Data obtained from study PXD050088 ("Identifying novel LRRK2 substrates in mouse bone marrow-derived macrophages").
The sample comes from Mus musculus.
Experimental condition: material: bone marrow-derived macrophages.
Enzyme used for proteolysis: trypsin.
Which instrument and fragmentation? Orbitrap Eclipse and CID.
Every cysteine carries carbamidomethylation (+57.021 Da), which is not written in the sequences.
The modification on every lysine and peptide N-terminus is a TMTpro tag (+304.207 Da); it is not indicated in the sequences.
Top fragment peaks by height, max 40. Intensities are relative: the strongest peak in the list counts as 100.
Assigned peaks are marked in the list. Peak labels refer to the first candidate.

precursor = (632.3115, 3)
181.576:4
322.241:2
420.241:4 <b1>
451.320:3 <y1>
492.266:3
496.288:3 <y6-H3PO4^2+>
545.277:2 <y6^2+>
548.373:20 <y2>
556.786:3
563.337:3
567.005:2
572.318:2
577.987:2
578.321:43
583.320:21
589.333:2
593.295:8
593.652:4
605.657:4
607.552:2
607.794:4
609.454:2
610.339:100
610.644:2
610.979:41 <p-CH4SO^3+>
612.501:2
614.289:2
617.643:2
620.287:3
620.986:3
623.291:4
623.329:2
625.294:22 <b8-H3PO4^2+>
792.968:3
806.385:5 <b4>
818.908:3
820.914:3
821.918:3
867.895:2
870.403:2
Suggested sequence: DEQEM(+15.99)RAS(+79.97)PK (prob. 90%)
Modifications: oxidation on M5 and phosphorylation on S8
Calculated mass: 1893.9153 Da
Mass error: -1.4 ppm
Precursor neutral mass: 1893.913 Da
Order taken from the database: E2-E4, M5-S8